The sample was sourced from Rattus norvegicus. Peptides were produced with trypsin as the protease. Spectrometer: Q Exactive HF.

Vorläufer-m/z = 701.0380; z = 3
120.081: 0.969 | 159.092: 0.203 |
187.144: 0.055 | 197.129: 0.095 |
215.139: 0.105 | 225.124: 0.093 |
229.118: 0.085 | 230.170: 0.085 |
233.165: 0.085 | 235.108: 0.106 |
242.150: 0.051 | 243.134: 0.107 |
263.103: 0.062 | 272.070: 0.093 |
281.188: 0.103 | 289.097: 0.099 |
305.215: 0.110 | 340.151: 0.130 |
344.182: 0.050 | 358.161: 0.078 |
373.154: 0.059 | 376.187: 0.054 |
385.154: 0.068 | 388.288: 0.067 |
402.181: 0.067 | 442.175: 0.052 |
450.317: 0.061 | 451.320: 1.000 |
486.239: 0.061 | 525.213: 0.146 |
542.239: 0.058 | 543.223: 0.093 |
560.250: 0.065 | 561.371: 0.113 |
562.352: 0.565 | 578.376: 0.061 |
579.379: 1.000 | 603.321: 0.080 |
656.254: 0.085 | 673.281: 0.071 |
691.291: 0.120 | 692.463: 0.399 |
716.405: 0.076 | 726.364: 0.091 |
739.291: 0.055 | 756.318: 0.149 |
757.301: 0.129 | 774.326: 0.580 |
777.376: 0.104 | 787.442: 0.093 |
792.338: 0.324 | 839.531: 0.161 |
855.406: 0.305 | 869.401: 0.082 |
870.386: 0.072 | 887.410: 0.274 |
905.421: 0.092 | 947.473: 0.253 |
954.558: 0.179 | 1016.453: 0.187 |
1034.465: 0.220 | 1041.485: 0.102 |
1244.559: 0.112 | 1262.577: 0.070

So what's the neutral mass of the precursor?
It comes to 2100.092 Da, via (m/z − 1.00728) × 3.

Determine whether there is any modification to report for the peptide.
Reportable modification: yes; carbamidomethylation on C2 and a TMTpro tag on K15.

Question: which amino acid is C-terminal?
Lysine, written K.

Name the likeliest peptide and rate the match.
QC[Carbamidomethyl]IGTMTIEIDFLQK[TMTpro], probability 99%

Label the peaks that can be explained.
120.08 (immonium F) | 187.14 (internal TI-CO) | 197.13 (internal TI-H2O) | 215.14 (internal TI) | 225.12 (internal IE-H2O) | 229.12 (internal ID) | 235.11 (internal DF-CO) | 242.15 (internal LQ) | 243.13 (internal IE) | 263.10 (internal DF) | 272.07 (b2-NH3) | 289.10 (b2) | 305.22 (tag ion) | 340.15 (internal EID-H2O) | 344.18 (internal TIE) | 358.16 (internal EID) | 376.19 (internal IDF) | 385.15 (b3-NH3) | 402.18 (b3) | 442.18 (b4-NH3) | 451.32 (y1) | 542.24 (b5-H2O) | 543.22 (b5-NH3) | 560.25 (b5) | 561.37 (y2-H2O) | 562.35 (y2-NH3) | 579.38 (y2) | 673.28 (b6-H2O) | 691.29 (b6) | 692.46 (y3) | 774.33 (b7-H2O) | 792.34 (b7) | 839.53 (y4) | 887.41 (b8-H2O) | 905.42 (b8) | 954.56 (y5) | 1016.45 (b9-H2O) | 1034.47 (b9) | 1244.56 (b11-H2O) | 1262.58 (b11)

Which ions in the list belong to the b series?
b2, b3, b5, b6, b7, b8, b9 and b11.

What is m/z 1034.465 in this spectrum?
m/z 1034.465 is assigned as b9, that is, the first 9 residues (QCIGTMTIE), charge 1+.

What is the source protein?
Vesicle-fusing ATPase (Nsf, Q9QUL6), residues 90 to 104 (other genes whose proteins hold it: 1).